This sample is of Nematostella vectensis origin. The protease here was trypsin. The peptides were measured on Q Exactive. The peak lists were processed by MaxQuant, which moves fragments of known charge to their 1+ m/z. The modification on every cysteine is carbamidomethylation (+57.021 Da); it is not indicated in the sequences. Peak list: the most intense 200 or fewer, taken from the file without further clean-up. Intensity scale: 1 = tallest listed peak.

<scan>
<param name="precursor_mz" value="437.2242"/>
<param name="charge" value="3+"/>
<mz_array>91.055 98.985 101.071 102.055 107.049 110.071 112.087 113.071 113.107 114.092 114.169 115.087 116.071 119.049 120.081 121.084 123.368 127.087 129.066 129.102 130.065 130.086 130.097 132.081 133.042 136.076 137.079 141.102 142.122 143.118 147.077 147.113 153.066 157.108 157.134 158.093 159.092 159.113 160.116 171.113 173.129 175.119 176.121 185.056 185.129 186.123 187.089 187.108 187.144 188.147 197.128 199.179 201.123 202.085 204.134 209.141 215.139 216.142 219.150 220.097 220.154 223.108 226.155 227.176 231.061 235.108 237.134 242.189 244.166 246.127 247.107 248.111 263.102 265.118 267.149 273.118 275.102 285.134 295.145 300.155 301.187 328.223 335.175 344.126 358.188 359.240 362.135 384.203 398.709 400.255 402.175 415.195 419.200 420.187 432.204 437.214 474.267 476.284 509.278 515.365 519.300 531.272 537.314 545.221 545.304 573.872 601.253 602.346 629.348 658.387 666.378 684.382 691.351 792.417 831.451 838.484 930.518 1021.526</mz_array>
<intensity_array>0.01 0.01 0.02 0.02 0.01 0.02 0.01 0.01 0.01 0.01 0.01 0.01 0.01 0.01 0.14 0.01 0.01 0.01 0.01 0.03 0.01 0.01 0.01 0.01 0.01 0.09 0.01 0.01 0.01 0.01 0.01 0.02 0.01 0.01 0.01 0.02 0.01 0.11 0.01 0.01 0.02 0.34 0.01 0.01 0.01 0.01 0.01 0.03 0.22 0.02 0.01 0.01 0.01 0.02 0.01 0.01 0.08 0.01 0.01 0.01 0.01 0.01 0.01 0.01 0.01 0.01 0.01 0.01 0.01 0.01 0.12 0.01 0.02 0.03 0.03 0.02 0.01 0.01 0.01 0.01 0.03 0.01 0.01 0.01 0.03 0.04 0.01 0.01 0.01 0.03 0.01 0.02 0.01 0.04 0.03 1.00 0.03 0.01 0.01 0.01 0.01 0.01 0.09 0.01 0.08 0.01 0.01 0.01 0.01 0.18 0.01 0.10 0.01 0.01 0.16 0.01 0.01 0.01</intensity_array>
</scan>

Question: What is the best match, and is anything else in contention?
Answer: EYSVFFHVGPK
Confidence: 0.99
Not ruled out: none close

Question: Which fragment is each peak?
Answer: 831.451 y7; 120.081 immonium F; 684.382 y6; 136.076 immonium Y; 537.314 y5; 301.187 y3; 400.255 y4; 129.102 y1-H2O; 265.118 a2; 432.204 internal FFH; 110.071 immonium H; 147.113 y1; 102.055 a1; 275.102 b2-H2O; 930.518 y8; 226.155 y2-H2O; 130.086 y1-NH3; 244.166 y2; 362.135 b3-H2O; 531.272 internal VFFH; 384.203 internal FHV; 121.084 immonium F isotope; 137.079 immonium Y isotope; 509.278 y9++

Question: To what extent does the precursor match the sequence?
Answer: m/z (calc) = 437.2240; error = +0.4 ppm.

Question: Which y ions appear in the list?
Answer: y1, y2, y3, y4, y5, y6, y7, y8 and y9.